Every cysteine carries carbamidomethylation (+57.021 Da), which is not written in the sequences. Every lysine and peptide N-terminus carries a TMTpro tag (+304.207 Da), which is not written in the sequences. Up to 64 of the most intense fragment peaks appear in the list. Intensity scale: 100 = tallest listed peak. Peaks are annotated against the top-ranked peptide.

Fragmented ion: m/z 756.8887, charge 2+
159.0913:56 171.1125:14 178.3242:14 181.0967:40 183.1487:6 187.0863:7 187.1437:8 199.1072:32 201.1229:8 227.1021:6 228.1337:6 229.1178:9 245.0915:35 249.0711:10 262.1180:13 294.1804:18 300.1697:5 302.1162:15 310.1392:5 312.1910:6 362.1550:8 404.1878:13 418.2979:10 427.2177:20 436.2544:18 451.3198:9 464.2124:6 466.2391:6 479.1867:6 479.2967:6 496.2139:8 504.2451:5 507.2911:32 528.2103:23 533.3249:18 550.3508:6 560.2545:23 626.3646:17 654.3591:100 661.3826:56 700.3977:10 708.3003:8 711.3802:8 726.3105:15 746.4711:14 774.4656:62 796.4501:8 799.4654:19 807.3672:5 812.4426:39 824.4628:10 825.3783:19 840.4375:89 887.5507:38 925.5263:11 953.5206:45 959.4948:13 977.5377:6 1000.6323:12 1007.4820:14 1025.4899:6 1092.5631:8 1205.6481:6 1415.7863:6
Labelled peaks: 249.07 is y2 +DD | 362.16 is y3 +I | 560.25 is y5 +PT | 436.25 is b1 +M | 507.29 is b2 +A | 654.36 is b3 +F | 840.44 is b4 +W | 953.52 is b5 +L | 479.30 is a2 | 626.36 is a3 | 812.44 is a4 | 925.53 is a5 | 294.18 is int LPT-H2O | 312.19 is int LPT | 427.22 is int PTID | 159.09 is imm. W
Ranking:
- MAFWLPTIDD (secure, 99%)
Modified residues: only the fixed ones
Matched intensity: 42%
Cleavages seen: 7 of 9
Protein: WD repeat-containing protein 82 (WDR82, Q6UXN9)
Residues the ladder does not order: P6-T7

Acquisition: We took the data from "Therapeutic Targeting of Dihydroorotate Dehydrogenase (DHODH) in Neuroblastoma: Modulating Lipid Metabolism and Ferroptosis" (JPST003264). The sample derives from Homo sapiens. The study tests whether the multi-kinase inhibitor Regorafenib acts through DHODH inhibition in neuroblastoma. Proteomes of SK-N-BE(2)C cells treated with Regorafenib or DMSO were compared with DHODH shRNA knockdown and LacZ control cells, three biological replicates each. All samples were multiplexed in one TMTpro 18-plex set and fractionated. The sample: strain: SK-N-BE(2)C; material: cells; medium: DMEM with 10% fetal bovine serum; mixed conditions: Regorafenib vs DMSO vehicle, DHODH shRNA knockdown vs LacZ control; fraction: fraction 7. The protease here was trypsin. How were the spectra acquired? On Orbitrap Fusion Lumos, using HCD.